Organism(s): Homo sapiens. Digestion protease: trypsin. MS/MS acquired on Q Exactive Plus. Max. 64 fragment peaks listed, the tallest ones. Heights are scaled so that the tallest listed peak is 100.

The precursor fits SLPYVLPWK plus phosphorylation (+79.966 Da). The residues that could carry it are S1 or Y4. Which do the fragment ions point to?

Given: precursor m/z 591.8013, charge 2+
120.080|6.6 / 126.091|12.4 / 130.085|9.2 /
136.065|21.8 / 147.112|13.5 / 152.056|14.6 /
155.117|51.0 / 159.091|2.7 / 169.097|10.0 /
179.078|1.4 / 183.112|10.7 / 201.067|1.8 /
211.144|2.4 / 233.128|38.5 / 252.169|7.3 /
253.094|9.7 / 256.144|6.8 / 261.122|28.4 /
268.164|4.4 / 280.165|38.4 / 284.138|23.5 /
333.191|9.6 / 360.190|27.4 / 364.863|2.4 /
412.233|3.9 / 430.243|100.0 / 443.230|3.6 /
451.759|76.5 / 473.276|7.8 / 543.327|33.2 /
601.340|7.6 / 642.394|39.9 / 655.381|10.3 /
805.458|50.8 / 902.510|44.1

The peptide is S[Phospho]LPYVLPWK; the site is S1. A modification at S1 accounts for y7^2 at 451.759, y6 at 805.458 and y7 at 902.510, whereas one at Y4 does not.

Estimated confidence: high, 99%
Fragment annotation: 130.085: y1-NH3, 147.112: y1, 159.091: W immonium, 183.112: b2-H3PO4, 211.144: int(LP), 233.128: int(PY-CO), 253.094: a2, 256.144: int(PW-CO), 261.122: int(PY), 280.165: b3-H3PO4, 284.138: int(PW), 333.191: y2, 360.190: int(PYV), 412.233: y3-H2O, 430.243: y3, 443.230: b4-H3PO4, 451.759: y7^2, 473.276: int(LPYV), 543.327: y4, 642.394: y5, 655.381: b6-H3PO4, 805.458: y6, 902.510: y7